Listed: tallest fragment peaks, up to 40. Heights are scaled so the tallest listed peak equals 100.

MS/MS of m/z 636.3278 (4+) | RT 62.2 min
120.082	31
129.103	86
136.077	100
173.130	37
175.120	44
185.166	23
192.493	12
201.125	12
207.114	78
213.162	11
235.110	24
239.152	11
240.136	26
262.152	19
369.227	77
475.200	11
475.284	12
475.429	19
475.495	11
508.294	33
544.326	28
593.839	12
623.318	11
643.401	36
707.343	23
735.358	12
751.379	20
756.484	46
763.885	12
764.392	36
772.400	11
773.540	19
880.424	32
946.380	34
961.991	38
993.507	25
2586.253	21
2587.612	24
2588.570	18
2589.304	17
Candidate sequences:
#1 AYEQKPADLLM[+31.9898]EKLEQDFVSR - 90%
Mods: dioxidation on M11
Chemical formula: C111H176N28O38S
Precursor mass error: +15.7 ppm
Share of listed intensity explained: 42%
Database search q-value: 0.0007
Protein: DNA excision repair protein ERCC-1 (ERCC1, P07992)
Organism: Homo sapiens
Measured neutral mass: 2541.282 Da
Residues whose order the peaks leave open: A1-Y2, E3-K5, P6-L9, M11-K13, F18-V19
Explained peaks: 175.120 [y_1], 262.152 [y_2], 508.294 [y_4], 623.318 [y_5], 751.379 [y_6], 880.424 [y_7], 993.507 [y_8], 707.343 [y_11++], 763.885 [y_12++], 961.991 [y_16++], 235.110 [b_2], 207.114 [a_2], 120.082 [F immonium], 136.077 [Y immonium]

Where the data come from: Source organism: Homo sapiens. The sample: strain: HEK293T; material: cells; treatment: mitomycin C; dose: 100 ng/ml; time: 24 h; extract: tandem affinity purification (streptavidin and S-protein beads). Digested with trypsin. Run on Q Exactive, fragmented with HCD.